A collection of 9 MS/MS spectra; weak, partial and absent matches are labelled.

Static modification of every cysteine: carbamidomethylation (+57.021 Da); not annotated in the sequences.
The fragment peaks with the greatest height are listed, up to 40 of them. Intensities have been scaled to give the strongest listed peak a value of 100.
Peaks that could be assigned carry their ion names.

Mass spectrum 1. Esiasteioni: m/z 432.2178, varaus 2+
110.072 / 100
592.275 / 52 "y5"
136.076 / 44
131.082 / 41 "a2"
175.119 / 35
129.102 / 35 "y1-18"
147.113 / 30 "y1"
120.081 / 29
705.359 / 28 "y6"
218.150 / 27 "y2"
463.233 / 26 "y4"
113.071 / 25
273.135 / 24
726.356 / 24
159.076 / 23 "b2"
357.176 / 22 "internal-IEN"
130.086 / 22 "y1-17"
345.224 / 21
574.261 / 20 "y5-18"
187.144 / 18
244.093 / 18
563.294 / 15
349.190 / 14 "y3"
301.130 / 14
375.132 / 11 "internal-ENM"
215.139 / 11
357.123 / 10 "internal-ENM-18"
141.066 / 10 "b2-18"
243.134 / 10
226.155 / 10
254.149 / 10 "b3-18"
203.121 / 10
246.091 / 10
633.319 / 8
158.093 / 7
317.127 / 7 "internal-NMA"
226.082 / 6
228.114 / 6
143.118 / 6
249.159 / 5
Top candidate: GTIENMAK
Confidence in the match: 98%
PTMs: none | Chemical formula: C35H62N10O13S

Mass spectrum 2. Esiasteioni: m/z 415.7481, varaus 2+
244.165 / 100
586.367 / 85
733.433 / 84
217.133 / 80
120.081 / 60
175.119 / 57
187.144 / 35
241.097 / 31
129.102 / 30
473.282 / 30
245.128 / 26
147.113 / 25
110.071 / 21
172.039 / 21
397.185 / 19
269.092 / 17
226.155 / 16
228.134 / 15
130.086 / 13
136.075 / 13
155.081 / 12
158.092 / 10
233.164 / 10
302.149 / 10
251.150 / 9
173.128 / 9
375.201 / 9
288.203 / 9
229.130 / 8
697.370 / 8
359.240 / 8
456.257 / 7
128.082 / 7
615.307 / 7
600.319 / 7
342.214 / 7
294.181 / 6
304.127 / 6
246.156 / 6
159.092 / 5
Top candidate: no peptide assigned

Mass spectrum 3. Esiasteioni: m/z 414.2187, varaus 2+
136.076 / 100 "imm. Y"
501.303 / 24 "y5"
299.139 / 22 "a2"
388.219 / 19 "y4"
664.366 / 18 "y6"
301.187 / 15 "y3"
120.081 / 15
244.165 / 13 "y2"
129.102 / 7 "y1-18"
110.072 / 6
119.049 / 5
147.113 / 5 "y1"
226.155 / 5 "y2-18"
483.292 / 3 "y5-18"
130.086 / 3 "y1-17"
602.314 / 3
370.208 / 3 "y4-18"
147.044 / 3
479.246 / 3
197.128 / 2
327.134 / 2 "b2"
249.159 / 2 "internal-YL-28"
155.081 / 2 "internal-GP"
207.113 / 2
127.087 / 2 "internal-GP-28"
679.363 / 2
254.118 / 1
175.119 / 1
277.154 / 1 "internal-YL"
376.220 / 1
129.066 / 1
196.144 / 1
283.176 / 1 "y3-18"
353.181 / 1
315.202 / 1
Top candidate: YYLSGPK
Confidence in the match: 99%
PTMs: none | Chemical formula: C40H58N8O11

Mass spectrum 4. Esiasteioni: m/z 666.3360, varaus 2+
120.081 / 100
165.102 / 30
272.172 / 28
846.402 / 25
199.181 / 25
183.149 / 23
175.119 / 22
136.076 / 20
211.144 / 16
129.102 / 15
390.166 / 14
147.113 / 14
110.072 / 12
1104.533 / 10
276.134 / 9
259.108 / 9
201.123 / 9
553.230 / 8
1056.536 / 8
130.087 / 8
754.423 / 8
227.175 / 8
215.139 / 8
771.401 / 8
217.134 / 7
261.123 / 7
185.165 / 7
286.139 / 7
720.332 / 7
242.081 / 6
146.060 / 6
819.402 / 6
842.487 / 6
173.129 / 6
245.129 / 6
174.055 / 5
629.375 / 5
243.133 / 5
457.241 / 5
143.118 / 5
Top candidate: none found

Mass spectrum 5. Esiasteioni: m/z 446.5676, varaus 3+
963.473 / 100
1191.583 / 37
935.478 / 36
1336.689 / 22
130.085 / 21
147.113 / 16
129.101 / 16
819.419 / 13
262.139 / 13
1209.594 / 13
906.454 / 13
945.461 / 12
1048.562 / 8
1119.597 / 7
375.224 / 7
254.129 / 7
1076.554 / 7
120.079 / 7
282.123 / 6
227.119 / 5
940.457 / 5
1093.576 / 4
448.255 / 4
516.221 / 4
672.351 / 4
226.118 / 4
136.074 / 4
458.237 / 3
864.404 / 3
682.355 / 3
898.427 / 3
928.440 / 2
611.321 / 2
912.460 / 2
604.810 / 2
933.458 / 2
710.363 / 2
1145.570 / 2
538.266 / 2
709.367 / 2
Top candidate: unidentified

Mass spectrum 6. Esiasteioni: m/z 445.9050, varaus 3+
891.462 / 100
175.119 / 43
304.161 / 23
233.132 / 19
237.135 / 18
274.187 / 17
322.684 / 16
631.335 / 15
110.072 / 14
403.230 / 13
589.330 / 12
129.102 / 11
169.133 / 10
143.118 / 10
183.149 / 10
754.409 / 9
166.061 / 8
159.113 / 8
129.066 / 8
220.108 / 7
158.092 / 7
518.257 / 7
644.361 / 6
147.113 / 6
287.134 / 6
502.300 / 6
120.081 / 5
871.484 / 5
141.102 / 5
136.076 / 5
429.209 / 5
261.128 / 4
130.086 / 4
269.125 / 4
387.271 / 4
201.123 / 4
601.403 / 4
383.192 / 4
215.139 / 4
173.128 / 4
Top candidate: no reliable match

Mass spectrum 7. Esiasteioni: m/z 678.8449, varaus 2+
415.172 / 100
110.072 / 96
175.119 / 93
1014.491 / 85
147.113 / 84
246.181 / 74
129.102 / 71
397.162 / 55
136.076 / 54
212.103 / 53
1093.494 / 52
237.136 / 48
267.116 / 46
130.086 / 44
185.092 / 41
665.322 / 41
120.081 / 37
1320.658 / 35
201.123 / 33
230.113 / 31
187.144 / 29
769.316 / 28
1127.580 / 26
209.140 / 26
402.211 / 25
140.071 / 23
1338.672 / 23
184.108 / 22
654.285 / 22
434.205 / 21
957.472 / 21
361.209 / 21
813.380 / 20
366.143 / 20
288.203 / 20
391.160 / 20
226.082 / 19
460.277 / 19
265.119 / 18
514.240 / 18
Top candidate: none found

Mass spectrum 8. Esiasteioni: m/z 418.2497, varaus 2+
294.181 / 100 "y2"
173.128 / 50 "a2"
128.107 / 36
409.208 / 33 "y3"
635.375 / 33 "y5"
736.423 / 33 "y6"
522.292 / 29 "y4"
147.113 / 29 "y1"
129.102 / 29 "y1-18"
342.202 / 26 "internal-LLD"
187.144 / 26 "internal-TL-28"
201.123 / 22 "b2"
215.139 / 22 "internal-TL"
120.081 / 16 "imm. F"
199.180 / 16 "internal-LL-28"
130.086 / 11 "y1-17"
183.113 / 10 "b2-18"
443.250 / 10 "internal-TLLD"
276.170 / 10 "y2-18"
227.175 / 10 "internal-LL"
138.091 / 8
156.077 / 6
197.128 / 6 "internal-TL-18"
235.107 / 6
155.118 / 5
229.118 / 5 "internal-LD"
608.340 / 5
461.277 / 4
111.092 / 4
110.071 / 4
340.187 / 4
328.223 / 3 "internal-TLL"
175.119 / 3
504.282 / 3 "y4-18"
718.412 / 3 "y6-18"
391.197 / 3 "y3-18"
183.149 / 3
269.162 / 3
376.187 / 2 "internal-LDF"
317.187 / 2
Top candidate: VTLLDFK
Confidence in the match: 95%
PTMs: none | Chemical formula: C40H66N8O11

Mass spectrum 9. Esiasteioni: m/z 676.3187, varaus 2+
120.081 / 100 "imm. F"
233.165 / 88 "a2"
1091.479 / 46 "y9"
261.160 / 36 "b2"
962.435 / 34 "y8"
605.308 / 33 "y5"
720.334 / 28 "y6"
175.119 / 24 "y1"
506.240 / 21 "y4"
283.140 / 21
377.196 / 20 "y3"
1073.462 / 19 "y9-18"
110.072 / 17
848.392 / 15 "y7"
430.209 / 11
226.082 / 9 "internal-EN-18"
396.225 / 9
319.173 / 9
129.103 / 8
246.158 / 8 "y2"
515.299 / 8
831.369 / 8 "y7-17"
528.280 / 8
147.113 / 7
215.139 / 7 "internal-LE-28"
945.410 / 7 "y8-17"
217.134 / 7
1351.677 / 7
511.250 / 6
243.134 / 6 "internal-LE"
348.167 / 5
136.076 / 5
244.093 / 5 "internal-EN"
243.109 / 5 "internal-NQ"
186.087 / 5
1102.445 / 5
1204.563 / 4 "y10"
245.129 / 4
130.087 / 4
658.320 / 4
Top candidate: FLENQDVEMAR
Confidence in the match: 99%
PTMs: none | Chemical formula: C57H90N16O20S

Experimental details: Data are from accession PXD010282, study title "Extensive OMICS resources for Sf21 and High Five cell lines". Species in the dataset: Spodoptera frugiperda and Trichoplusia ni. The sample was digested using trypsin. These are deconvoluted peaks, so an ion of higher charge, the precursor included, can appear at its 1+ m/z.